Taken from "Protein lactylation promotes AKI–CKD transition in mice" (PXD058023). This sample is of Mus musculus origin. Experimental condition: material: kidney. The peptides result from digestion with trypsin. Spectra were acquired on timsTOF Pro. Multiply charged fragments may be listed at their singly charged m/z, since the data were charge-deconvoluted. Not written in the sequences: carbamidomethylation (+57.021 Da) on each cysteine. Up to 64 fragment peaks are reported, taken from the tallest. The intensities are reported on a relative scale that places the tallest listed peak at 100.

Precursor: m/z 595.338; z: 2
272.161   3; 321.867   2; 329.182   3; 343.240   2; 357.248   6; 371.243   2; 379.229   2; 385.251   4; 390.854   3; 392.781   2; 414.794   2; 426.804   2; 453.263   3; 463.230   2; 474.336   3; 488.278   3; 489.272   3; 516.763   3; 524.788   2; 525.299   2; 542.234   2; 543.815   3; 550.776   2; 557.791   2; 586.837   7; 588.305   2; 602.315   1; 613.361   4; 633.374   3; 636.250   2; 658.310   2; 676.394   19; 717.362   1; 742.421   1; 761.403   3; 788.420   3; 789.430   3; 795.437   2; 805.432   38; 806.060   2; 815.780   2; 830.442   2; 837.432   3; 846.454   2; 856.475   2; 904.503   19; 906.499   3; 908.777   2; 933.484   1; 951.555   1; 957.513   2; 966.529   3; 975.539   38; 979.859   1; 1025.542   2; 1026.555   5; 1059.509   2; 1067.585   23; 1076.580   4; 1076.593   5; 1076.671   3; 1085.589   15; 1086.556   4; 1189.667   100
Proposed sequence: LTAVESDLK[hydroxyisobutyryl]K - toss-up or LTAVESDLKK[hydroxyisobutyryl] - long shot
Localization is not certain.
Organism: Mus musculus
Ions assigned, taking the likeliest candidate: internal-TAV (272.161) | b4+ (385.251) | y3+ (474.336) | y8++ (488.278) | prec-NH3++ (586.837) | y5+ (676.394) | y6-NH3+ (788.420) | y6+ (805.432) | y7+ (904.503) | y8-H2O+ (957.513) | y8+ (975.539) | b9-H2O+ (1025.542) | b9-NH3+ (1026.555) | y9+ (1076.580)